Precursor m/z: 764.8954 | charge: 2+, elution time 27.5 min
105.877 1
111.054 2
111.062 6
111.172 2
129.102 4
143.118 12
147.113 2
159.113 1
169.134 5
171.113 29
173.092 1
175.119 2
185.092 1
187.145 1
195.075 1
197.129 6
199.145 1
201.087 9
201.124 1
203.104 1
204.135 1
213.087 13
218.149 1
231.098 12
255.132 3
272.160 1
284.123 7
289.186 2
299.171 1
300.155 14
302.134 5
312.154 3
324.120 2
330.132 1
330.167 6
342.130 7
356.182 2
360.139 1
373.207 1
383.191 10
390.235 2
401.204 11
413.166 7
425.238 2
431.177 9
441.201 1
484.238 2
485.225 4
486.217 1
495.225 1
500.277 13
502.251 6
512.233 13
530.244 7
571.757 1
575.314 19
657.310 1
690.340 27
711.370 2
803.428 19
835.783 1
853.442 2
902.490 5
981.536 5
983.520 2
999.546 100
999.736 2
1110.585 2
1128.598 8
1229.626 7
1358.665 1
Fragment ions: 147.113 = y1; 218.149 = y2; 289.186 = y3; 390.235 = y4; 575.314 = y6; 690.340 = y7; 803.428 = y8; 902.490 = y9; 999.546 = y10; 500.277 = y10++; 1128.598 = y11; 1229.626 = y12; 171.113 = b2; 300.155 = b3; 401.204 = b4; 530.244 = b5; 129.102 = y1-H2O; 201.124 = y2-NH3; 373.207 = y4-NH3; 981.536 = y10-H2O; 1110.585 = y11-H2O; 383.191 = b4-H2O; 512.233 = b5-H2O; 143.118 = a2; 272.160 = a3; 502.251 = a5; 169.134 = internal PV-CO; 173.092 = internal TA; 197.129 = internal PV; 201.087 = internal AE; 203.104 = internal ET-CO; 213.087 = internal ET-H2O; 231.098 = internal ET; 284.123 = internal AET-H2O; 302.134 = internal AET; 342.130 = internal ETE-H2O; 360.139 = internal ETE; 425.238 = internal PVLN(+0.98); 431.177 = internal AETE
Peptide call: VAETEPVLN(+0.98)GQTAAK
Conf.: very high
PTMs: deamidation on N9 | Theoretical neutral mass: 1527.7781 Da | Error: -1.2 ppm | Share of listed intensity explained: 86% | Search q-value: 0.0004 | From protein: Elongation factor P (efp, A1B5N3) | Position in protein: 135-149 | Residues the ladder does not order: V1-A2, G10-Q11

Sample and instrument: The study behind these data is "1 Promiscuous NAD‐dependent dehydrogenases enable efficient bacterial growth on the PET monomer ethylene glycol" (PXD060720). In terms of species, the sample is from Paracoccus denitrificans SD1. The sample: material: cells. Protein cleavage by trypsin. Tandem mass spectra were obtained on Orbitrap Exploris 480 by means of HCD fragmentation.